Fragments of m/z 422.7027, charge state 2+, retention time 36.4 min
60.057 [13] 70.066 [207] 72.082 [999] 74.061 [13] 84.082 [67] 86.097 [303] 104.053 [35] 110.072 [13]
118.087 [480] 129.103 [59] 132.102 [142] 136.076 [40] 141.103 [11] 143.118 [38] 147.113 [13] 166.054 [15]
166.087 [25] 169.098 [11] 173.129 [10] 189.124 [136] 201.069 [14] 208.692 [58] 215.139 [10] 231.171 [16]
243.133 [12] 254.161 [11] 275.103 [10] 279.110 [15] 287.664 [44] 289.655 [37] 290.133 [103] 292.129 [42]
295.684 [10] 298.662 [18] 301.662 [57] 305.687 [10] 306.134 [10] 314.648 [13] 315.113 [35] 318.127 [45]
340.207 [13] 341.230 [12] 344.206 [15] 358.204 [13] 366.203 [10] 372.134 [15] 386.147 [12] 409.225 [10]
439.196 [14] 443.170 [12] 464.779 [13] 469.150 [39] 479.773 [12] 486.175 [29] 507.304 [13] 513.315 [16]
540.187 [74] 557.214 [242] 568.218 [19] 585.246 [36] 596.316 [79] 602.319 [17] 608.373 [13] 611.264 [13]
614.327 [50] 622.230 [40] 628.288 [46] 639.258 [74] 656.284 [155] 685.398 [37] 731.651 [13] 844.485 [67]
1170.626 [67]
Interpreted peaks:
immonium V	72.082
y1	118.087
b6	557.214
immonium P	70.066
b7	656.284
y2	189.124
b7-NH3	639.258
b6-NH3	540.187
a7	628.288
internal-PCNGNV	585.246
internal-PCN	315.113
internal-PCNGN	486.175
internal-PCNG	372.134
internal-PC	201.069
b4	386.147
b5	443.170
a2	141.103
b2	169.098
Sequence: APCNGNVAV 99%
Explained intensity: 58%
Backbone bonds with an ion: 6 of 8
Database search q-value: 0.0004
Protein match: Keratin, type II cuticular Hb1 (KRT81, Q14533)
Organism: Homo sapiens
Neutral mass: 843.391 Da

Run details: Organism(s): Homo sapiens. Sample conditions: material: lung tumor tissue; clinical group: non-small cell lung carcinoma; extract: MHC class I immunoprecipitation (W6/32), eluted peptides. Undigested sample; no protease applied. Instrument = orbitrap.